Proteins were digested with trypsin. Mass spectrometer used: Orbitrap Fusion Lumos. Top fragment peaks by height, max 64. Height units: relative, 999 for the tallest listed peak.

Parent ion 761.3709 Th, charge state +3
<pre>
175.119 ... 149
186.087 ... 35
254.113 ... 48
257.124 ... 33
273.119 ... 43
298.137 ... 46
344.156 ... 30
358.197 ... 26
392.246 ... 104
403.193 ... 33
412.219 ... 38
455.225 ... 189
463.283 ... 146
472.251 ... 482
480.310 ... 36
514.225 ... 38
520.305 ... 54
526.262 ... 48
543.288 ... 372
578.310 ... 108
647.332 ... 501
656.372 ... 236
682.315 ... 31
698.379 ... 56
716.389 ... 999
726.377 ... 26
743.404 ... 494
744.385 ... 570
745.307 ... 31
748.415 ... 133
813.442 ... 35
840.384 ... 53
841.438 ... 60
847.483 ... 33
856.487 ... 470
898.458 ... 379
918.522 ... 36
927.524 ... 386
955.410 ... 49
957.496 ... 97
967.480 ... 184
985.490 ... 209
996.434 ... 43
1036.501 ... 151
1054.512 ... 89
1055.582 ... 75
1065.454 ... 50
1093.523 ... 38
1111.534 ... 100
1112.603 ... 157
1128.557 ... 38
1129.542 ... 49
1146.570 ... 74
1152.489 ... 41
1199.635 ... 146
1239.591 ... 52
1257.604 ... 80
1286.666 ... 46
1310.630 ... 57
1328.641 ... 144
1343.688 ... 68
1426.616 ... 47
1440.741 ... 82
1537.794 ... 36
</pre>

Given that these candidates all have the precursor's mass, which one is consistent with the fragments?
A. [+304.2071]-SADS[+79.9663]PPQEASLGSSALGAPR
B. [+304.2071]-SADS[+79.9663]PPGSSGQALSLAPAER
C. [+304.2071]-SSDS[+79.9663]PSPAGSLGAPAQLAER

Answer: B, [+304.2071]-SADS[+79.9663]PPGSSGQALSLAPAER. b and y ions matched to peaks: 8 for A, 20 for B and 3 for C.

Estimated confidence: 99%
Ions assigned: y1 = 175.119 | int(GQ) = 186.087 | int(GQA) = 257.124 | int(SGQ) = 273.119 | int(PAE) = 298.137 | int(SGQA) = 344.156 | b1 = 392.246 | y4-17 = 455.225 | b2 = 463.283 | y4 = 472.251 | int(PGSSGQ) = 514.225 | y5-17 = 526.262 | y5 = 543.288 | b3 = 578.310 | b4-98 = 647.332 | y6 = 656.372 | y7-17 = 726.377 | y7 = 743.404 | b5-98 = 744.385 | b4 = 745.307 | b6-98 = 841.438 | y8 = 856.487 | b7-98 = 898.458 | y9 = 927.524 | b8-98 = 985.490 | b7 = 996.434 | y10 = 1055.582 | b8-18 = 1065.454 | y11 = 1112.603 | b10-98 = 1129.542 | b9-18 = 1152.489 | y12 = 1199.635 | b11-98 = 1257.604 | y13 = 1286.666 | b12-98 = 1328.641 | y14 = 1343.688 | b12 = 1426.616 | y15 = 1440.741 | y16 = 1537.794